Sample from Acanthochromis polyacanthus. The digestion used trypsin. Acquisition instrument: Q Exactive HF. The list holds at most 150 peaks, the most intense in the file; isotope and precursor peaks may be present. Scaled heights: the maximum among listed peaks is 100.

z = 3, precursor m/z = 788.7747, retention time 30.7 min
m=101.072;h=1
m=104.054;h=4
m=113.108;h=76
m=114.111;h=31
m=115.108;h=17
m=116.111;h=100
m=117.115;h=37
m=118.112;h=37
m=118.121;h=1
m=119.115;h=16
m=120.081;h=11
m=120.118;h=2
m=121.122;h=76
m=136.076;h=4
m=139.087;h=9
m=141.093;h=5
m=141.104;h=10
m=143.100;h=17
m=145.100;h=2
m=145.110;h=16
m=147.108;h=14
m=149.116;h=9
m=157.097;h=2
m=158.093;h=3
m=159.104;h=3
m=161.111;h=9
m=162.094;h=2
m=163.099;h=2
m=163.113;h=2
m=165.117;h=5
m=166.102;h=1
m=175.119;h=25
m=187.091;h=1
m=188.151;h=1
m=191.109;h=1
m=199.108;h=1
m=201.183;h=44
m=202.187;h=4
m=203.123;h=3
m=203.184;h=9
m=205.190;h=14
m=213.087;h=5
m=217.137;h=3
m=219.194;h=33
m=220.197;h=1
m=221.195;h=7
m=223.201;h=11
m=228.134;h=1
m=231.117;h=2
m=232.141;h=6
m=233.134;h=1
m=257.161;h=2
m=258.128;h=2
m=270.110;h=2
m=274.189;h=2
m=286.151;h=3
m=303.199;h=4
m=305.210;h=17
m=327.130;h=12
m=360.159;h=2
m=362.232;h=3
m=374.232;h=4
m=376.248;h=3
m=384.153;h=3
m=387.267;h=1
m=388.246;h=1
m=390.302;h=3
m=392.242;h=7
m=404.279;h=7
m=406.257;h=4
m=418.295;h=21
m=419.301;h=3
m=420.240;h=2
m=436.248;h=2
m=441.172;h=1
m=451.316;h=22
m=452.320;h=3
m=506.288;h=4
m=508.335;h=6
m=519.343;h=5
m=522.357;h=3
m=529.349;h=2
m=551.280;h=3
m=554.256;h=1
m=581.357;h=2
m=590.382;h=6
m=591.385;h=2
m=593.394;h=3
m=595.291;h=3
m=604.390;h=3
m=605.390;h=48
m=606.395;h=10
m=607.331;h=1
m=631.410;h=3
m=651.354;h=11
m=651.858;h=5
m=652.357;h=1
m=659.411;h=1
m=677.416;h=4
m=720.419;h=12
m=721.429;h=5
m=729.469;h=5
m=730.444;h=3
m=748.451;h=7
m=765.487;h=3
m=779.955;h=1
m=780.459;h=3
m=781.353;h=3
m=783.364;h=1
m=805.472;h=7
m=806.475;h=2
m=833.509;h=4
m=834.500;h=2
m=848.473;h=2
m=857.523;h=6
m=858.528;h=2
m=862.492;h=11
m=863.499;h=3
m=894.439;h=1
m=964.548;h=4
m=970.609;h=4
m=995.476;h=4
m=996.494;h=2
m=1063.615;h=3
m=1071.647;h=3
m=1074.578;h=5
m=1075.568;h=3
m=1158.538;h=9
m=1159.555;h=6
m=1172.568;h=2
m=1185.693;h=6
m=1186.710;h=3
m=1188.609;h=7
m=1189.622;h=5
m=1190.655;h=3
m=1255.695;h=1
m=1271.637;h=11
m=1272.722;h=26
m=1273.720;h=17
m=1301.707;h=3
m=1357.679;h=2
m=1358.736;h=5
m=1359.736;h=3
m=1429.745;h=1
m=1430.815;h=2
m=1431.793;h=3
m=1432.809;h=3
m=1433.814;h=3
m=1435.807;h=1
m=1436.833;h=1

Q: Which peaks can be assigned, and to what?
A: y1 +K[iTRAQ8plex] (451.316), y2 +G (508.335), y3 +P (605.390), y3++ (303.199), y4 +D (720.419), y5 +L (833.509), y6 +M (964.548), y7 +V (1063.615), b1 +[iTRAQ8plex]-T (406.257), b2 +L (519.343), b3 +A (590.382), b4 +S (677.416), b5 +A (748.451), b6 +G (805.472), b7 +G (862.492), b9 +PD (1074.578), b10 +N (1188.609), b11 +L (1301.707), y9-H2O (1272.722), b4-H2O (659.411), b5-H2O (730.444), a7 (834.500), internal GPD (270.110), internal PDN (327.130), internal MLD (360.159), internal GPDN (384.153), M immonium (104.054), tag reporter (113.108), tag reporter (114.111), tag reporter (115.108), tag reporter (116.111), tag reporter (117.115), tag reporter (118.112), tag reporter (118.121), tag reporter (119.115), tag reporter (120.118), tag reporter (121.122), y1 13C (452.320), b3 13C (591.385), y3 13C (606.395), y4 13C (721.429), b6 13C (806.475), b7 13C (863.499), b10 13C (1189.622), y9-H2O 13C (1273.720)

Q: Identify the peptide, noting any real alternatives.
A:
1. [iTRAQ8plex]-TLASAGGPDNLVMLDPGK[iTRAQ8plex] (near certain, 99%)

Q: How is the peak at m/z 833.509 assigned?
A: m/z 833.509 corresponds to y5, i.e. the last 5 residues (LDPGK), charge 1+.